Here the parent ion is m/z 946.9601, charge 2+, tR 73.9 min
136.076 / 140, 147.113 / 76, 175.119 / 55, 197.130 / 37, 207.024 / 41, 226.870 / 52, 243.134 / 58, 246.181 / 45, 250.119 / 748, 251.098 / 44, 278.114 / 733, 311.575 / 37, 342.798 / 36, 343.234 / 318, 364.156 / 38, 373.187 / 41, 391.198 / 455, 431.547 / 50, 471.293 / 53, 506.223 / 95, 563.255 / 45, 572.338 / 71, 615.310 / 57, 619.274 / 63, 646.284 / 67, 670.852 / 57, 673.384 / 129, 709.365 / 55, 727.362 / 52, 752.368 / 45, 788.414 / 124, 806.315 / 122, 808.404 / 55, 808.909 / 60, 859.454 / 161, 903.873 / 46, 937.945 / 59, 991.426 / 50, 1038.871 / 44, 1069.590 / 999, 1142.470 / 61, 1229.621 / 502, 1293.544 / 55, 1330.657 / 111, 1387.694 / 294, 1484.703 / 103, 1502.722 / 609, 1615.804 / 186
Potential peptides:
- NYIDGTC(cam)PLADTTGAPVK (0.99)
Mods: carbamidomethylation on C7 | Precursor error: +3.7 ppm | Explained intensity: 87% | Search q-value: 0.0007 | Protein: Calcium-transporting ATPase (WBGene00275943, A0A2A6BBJ4) | Position in protein: 990-1007 | Precursor neutral mass: 1891.906 Da
Peak annotations:
136.076 / 140 "imm. Y", 147.113 / 76 "y1", 175.119 / 55 "?", 197.130 / 37 "int PV", 207.024 / 41 "?", 226.870 / 52 "?", 243.134 / 58 "?", 246.181 / 45 "y2", 250.119 / 748 "a2", 251.098 / 44 "?", 278.114 / 733 "b2", 311.575 / 37 "?", 342.798 / 36 "?", 343.234 / 318 "y3", 364.156 / 38 "?", 373.187 / 41 "b3-H2O", 391.198 / 455 "b3", 431.547 / 50 "?", 471.293 / 53 "y5", 506.223 / 95 "b4", 563.255 / 45 "b5", 572.338 / 71 "y6", 615.310 / 57 "y12++", 619.274 / 63 "?", 646.284 / 67 "b6-H2O", 670.852 / 57 "?", 673.384 / 129 "y7", 709.365 / 55 "?", 727.362 / 52 "?", 752.368 / 45 "?", 788.414 / 124 "y8", 806.315 / 122 "b7-H2O", 808.404 / 55 "y16++", 808.909 / 60 "y16++ isotope", 859.454 / 161 "y9", 903.873 / 46 "?", 937.945 / 59 "p-H2O++", 991.426 / 50 "?", 1038.871 / 44 "?", 1069.590 / 999 "y11", 1142.470 / 61 "?", 1229.621 / 502 "y12", 1293.544 / 55 "?", 1330.657 / 111 "y13", 1387.694 / 294 "y14", 1484.703 / 103 "y15-H2O", 1502.722 / 609 "y15", 1615.804 / 186 "y16"

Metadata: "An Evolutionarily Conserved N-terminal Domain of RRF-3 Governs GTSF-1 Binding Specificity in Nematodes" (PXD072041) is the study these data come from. The study's record names Caenorhabditis briggsae and Pristionchus pacificus. Recorded for this sample: material: whole animals (gravid adults); genotype: wild type; treatment: IgG control (rabbit IgG); time: adult; extract: immunoprecipitation. For digestion, trypsin was used. MS2 spectra: HCD, acquired on Q Exactive Plus.